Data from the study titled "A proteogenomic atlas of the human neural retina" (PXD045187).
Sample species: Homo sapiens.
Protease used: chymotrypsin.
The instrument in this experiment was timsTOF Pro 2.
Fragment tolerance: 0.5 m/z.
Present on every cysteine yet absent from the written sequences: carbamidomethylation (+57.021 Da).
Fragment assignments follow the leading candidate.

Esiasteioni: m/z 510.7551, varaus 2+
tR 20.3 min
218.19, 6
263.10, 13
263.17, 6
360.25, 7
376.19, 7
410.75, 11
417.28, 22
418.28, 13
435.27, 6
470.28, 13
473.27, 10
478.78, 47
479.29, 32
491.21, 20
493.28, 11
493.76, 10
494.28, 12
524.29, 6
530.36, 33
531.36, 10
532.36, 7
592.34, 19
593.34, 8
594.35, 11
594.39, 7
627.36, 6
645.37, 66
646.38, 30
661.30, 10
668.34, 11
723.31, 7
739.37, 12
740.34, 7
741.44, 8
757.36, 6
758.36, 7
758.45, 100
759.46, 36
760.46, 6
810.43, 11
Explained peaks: y2 at 218.19, y4 at 360.25, y5 at 417.28, y6 at 530.36, y7 at 645.37, y8 at 758.45, b2 at 263.10, b3 at 376.19, b4 at 491.21, b6 at 661.30, y7-18 at 627.36, y8-17 at 741.44, b4-18 at 473.27, y6 M+1 at 531.36, y7 M+1 at 646.38, y8 M+1 at 759.46
ID: DM[Oxidation]LDLGAAKA
ID confidence: 70%
Lower-ranked matches: DM[Oxidation]LDIREI, 30%
The evidence is split between these peptides.
Observed mass: 1019.496 Da